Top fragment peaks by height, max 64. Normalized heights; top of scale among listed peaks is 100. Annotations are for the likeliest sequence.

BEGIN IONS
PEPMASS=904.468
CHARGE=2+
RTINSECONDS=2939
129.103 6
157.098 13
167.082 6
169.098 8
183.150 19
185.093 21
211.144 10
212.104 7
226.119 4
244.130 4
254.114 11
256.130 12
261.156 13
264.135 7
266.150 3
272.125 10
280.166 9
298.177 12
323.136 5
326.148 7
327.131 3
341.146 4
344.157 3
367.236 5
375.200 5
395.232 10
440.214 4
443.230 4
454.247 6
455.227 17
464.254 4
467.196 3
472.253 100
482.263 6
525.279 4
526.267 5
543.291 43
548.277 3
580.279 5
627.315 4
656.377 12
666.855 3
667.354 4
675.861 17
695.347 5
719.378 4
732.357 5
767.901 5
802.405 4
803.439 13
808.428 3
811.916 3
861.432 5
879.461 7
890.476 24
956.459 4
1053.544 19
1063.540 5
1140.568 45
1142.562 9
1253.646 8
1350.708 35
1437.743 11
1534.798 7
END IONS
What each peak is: y1-H2O at 129.103, int(SP-CO) at 157.098, int(SP-H2O) at 167.082, b2-H2O at 169.098, int(PI-CO) at 183.150, int(SP) at 185.093, int(PI) at 211.144, int(PN) at 212.104, y2-NH3 at 244.130, int(SSP-H2O) at 254.114, b3-H2O at 256.130, y2 at 261.156, int(SSP) at 272.125, int(SPI-H2O) at 280.166, int(SPI) at 298.177, int(PNN) at 326.148, y3 at 375.200, int(PSPI) at 395.232, b5-H2O at 440.214, y4-NH3 at 455.227, y4 at 472.253, int(PSPIS) at 482.263, y5-NH3 at 526.267, y5 at 543.291, int(PISYS) at 548.277, y6 at 656.377, y12-H2O++ at 666.855, y12-NH3++ at 667.354, y12++ at 675.861, int(PISYSF) at 695.347, y13++ at 719.378, y14++ at 767.901, y15-H2O++ at 802.405, y7 at 803.439, y8 at 890.476, y9 at 1053.544, y10 at 1140.568, y11 at 1253.646, y12 at 1350.708, y13 at 1437.743, y14 at 1534.798
Matches:
#1 VSSPSPISYSFLAPNNK (99%)
Mods: none
Calculated mass: 1806.9152 Da
Matched intensity: 85%
Bonds covered: 13 of 16
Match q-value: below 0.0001
Protein: hydroxymethylglutaryl-CoA lyase (FG00638.1, I1RAV0)
Protein positions: 104-120
Protein's organism: Gibberella zeae
Measured neutral mass: 1806.921 Da
Order not fixed by the main ion series: V1-S3, N16-K17

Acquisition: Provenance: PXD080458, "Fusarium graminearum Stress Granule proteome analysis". The sample analysed here came from Fusarium graminearum. The study characterises heat shock-induced stress granule-like structures in the wheat pathogen Fusarium graminearum, using purification followed by RNA-seq and proteomics. Proteins in the stress granule-enriched fraction were compared with whole-cell lysate under heat shock to find putative stress granule components, such as the mRNA export factor FgYra1. The sample: extract: stress granule-enriched fraction. Digestion was done with trypsin. Analysis was carried out on Q Exactive.